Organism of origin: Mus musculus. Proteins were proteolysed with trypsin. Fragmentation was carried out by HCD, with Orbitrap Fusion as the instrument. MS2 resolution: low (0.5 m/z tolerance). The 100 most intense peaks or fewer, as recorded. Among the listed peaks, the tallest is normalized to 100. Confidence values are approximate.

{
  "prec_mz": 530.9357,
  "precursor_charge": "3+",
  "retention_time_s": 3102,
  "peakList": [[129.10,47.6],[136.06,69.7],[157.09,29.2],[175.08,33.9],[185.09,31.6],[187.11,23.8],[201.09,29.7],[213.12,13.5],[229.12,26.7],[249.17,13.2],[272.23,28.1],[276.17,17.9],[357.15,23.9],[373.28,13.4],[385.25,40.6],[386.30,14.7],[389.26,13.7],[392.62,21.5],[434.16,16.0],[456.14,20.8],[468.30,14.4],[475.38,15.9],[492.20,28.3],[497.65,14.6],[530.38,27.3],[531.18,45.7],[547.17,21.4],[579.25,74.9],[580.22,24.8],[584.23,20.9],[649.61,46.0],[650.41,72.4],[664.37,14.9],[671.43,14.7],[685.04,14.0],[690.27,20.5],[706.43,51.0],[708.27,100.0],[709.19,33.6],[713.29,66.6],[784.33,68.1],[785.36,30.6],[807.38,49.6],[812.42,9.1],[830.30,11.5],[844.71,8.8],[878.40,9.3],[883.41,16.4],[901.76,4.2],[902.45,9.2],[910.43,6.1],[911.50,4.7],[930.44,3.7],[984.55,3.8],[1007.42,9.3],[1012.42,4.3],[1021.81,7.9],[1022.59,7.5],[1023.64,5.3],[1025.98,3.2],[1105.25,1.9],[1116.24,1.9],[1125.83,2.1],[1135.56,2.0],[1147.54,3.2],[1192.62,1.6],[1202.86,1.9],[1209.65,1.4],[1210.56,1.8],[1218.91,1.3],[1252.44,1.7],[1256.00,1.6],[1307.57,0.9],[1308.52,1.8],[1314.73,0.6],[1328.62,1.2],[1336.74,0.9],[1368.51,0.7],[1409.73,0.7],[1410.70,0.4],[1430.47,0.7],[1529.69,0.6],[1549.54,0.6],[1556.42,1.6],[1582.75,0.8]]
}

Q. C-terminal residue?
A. The residue is arginine (R).

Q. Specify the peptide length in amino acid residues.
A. Its length is 14 residues.

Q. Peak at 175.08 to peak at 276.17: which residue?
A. The two peaks differ by 101.09; this matches threonine (T), residue mass 101.05.

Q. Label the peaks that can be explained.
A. 157.09 y1-H2O+; 175.08 y1+; 229.12 b4++; 276.17 y2+; 357.15 b6++; 389.26 y3+; 392.62 b7++; 456.14 b4+; 492.20 y4+; 497.65 b9-H2O++; 579.25 y5+; 580.22 y5+ isotope; 584.23 b5+; 690.27 y6-H2O+; 708.27 y6+; 709.19 y6+ isotope; 713.29 b6+; 784.33 b7+; 785.36 b7+ isotope; 807.38 y7+; 878.40 y8+; 883.41 b8+; 1007.42 y9+; 1012.42 b9+; 1135.56 y10+

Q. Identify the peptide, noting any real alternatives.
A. ARDIQEAVESCLTR (confidence 99%)

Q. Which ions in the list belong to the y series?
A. y1, y2, y3, y4, y5, y6, y7, y8, y9 and y10.

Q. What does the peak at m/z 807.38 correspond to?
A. Ion y7+ is the peak at m/z 807.38: the last 7 residues (VESCLTR), charge 1+.